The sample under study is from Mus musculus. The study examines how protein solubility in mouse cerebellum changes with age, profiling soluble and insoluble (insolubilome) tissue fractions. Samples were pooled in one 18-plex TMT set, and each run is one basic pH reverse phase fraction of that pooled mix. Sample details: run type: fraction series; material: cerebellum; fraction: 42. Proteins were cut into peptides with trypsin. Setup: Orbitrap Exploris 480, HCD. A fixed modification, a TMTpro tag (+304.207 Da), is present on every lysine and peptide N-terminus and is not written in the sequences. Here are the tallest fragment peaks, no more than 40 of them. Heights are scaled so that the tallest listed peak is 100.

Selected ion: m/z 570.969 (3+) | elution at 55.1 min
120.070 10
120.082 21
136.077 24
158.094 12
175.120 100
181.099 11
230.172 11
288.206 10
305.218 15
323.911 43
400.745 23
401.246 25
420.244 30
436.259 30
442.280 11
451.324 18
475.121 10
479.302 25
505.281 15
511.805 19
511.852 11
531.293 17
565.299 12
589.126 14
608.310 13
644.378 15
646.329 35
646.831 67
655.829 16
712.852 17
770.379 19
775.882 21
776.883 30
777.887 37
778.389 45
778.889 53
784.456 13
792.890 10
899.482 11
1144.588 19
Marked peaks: y1 = 175.120, y2 = 288.206, y4 = 531.293, y5 = 644.378, y6^2 = 400.745, y11^2 = 646.329, b1 = 420.244, b3 = 608.310, y1-17 = 158.094, cleaved tag = 305.218
Proposed sequence: DMGSTDRIENLR, 0.99
Modified residues: only the fixed ones
Matched intensity: 29%
Cleavages seen: 7 of 11
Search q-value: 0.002
Stretches of unproven order: M2-G3, S4-D6, E9-N10